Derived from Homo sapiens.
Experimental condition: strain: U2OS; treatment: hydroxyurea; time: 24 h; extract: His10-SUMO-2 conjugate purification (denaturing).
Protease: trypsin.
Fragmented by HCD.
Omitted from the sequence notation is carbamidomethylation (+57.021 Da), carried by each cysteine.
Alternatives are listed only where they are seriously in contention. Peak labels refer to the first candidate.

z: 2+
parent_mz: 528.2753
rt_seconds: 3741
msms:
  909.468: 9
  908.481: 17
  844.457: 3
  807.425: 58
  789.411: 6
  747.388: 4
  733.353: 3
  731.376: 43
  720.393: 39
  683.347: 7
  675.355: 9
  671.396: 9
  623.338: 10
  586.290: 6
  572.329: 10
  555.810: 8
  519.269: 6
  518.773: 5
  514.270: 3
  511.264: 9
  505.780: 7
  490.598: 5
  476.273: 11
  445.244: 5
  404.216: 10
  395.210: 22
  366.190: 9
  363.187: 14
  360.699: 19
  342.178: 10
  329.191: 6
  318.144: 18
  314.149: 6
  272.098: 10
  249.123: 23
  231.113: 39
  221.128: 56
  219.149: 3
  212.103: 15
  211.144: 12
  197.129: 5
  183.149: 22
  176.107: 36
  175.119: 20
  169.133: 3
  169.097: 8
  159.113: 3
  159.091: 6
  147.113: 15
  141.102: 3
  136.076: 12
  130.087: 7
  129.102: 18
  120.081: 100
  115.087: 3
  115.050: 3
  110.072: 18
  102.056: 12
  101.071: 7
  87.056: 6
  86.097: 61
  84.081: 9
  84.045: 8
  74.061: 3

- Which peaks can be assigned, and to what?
  74.06 T immonium
84.05 E-H2O immonium
84.08 K-NH3 immonium
86.10 L/I immonium
102.06 E immonium
120.08 F immonium
129.10 y1-H2O+
130.09 y1-NH3+
147.11 y1+
221.13 a2+
231.11 b2-H2O+
249.12 b2+
318.14 b3-H2O+
360.70 y6++
363.19 y3+
395.21 y7-H2O++
404.22 y7++
445.24 int. SPFL
476.27 y4+
519.27 p-H2O++
623.34 y5+
675.36 b6-H2O+
720.39 y6+
789.41 y7-H2O+
807.43 y7+
908.48 y8+

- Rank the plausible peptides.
  FTSPFLSEK
Conf.: very strong

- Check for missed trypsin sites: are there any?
  The peptide contains none.